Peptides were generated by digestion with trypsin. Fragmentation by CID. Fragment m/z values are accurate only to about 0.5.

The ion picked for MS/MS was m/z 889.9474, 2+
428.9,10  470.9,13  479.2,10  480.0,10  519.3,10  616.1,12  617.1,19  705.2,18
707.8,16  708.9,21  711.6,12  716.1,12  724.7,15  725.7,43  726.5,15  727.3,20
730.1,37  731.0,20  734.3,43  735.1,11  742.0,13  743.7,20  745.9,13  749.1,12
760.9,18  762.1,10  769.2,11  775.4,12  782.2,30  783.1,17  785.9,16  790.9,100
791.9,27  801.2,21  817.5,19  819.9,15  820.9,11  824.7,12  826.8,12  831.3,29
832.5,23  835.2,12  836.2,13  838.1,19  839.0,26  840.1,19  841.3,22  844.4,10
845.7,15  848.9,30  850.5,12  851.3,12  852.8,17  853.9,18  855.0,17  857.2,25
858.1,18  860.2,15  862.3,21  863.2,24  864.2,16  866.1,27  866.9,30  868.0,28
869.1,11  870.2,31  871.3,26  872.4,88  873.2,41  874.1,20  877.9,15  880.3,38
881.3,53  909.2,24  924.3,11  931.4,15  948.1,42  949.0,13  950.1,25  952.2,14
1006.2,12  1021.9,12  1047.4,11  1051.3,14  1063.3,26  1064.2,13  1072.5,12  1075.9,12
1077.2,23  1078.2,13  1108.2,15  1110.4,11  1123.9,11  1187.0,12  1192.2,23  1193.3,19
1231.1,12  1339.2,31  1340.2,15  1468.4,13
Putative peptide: VVIQFEDFANHNAFK, probability 99%
Modified residues: none
Matched intensity: 21%
Bonds covered: 9 of 14
Order not shown by the fragments: F5-E6, N12-K15
Annotated peaks:
y13++	790.9
y12++	734.3
y8+	948.1
y6+	730.1
y11+	1339.2
b7+	831.3
y9+	1063.3
y7+	801.2
y6+ isotope	731.0
y11+ isotope	1340.2
y9+ isotope	1064.2
y8+ isotope	949.0
y5+	616.1
b6+	716.1
y4+	479.2